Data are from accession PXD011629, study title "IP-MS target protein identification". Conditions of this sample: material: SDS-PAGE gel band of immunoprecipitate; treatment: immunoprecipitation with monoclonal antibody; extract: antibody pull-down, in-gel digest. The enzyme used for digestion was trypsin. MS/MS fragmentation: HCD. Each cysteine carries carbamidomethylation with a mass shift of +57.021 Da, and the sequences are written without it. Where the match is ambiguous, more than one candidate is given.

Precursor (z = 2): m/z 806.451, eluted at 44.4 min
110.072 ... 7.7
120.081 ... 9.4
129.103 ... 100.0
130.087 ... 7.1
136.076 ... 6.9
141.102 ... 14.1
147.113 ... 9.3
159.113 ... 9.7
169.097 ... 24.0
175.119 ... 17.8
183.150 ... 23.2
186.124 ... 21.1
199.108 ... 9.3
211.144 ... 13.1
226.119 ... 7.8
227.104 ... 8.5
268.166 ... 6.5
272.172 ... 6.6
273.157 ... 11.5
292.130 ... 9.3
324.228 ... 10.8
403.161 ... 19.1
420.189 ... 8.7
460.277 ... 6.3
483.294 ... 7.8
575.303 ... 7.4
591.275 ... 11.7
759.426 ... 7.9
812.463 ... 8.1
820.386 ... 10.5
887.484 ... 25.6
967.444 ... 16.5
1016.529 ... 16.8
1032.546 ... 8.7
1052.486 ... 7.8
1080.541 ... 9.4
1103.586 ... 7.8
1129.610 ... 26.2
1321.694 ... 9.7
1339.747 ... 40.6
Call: SGKPILEGAALDEALK (prob. 0.99)
Modifications: none
Elemental formula: C71H122N18O24
Intensity explained: 47%
Bonds covered: 8 of 15
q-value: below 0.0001
From protein: HAUS augmin-like complex subunit 3 (HAUS3, Q68CZ6)
Residues: 67-82
Protein's organism: Homo sapiens
Precursor neutral mass: 1610.887 Da
Explained peaks:
129.10 → y1-H2O
130.09 → y1-NH3
147.11 → y1
273.16 → b3
324.23 → int. PIL
460.28 → y4
483.29 → b5
575.30 → y5
759.43 → y7
887.48 → y9
1016.53 → y10
1129.61 → y11
1339.75 → y13